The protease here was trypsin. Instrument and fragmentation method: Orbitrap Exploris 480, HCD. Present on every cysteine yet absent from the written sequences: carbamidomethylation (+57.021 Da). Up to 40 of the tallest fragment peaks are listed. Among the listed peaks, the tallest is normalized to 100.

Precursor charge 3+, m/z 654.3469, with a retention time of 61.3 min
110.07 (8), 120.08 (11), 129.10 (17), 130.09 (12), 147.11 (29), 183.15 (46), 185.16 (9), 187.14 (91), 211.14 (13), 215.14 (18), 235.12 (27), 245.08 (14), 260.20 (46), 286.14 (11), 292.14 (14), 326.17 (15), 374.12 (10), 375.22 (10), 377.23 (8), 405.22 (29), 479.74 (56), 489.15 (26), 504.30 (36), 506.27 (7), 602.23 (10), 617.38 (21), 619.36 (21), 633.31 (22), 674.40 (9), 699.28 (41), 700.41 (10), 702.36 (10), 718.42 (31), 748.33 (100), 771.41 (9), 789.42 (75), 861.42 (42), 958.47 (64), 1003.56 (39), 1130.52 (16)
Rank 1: TIPHGIVLGDPIDEEDIK
P(correct): 99%
Alternatives: none
Molecular formula: C87H141N21O30
Peak identities: 110.07 -> imm H; 129.10 -> y1-H2O; 130.09 -> y1-NH3; 147.11 -> y1; 183.15 -> internal-IP-CO; 187.14 -> a2; 211.14 -> internal-IP; 215.14 -> b2; 235.12 -> internal-PH; 245.08 -> internal-DE; 260.20 -> y2; 286.14 -> internal-LGD; 292.14 -> internal-PHG; 326.17 -> internal-DPI; 374.12 -> internal-DEE; 375.22 -> y3; 405.22 -> internal-IPHG; 479.74 -> y8++; 489.15 -> internal-DEED; 506.27 -> b5; 617.38 -> internal-PHGIVL; 619.36 -> b6; 633.31 -> y5; 699.28 -> internal-PIDEED; 700.41 -> b7-H2O; 718.42 -> b7; 748.33 -> y6; 861.42 -> y7; 958.47 -> y8; 1003.56 -> b10; 1130.52 -> y10